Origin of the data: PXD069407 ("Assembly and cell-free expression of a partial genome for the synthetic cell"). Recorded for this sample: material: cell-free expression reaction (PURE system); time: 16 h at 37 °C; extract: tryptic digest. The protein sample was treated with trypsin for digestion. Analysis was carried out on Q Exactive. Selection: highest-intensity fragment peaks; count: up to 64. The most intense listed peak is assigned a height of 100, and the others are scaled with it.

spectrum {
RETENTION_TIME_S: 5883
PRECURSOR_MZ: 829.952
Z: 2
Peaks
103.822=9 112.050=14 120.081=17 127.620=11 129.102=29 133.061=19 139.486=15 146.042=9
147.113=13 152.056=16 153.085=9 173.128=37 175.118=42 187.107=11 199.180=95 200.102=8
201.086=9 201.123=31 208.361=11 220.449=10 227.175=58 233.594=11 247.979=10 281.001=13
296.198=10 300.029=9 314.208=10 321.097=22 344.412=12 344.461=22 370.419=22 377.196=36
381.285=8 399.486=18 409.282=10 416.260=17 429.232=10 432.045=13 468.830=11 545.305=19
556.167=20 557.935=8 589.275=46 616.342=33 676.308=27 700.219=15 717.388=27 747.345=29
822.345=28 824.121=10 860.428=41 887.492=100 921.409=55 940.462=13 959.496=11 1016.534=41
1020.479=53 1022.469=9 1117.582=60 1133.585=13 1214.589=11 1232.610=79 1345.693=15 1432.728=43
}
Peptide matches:
1) ILSIDTEGLTAEQIR (prob. 0.99)
Calculated monoisotopic mass: 1657.8887 Da | Intensity explained: 49% | Cleavages seen: 11 of 14 | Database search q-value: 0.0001 | Source protein: Putative selenoprotein YdfZ (ydfZ, P64465) | Location: 28-42
Ions assigned:
LS-CO internal	173.128
y1	175.118
a2	199.180
AE internal	201.086
LS internal	201.123
b2	227.175
b3-H2O	296.198
b3	314.208
b4-H2O	409.282
y3	416.260
LSID internal	429.232
y4	545.305
y5	616.342
y6	717.388
y8	887.492
y9	1016.534
y10	1117.582
y11-H2O	1214.589
y11	1232.610
y12	1345.693
y13	1432.728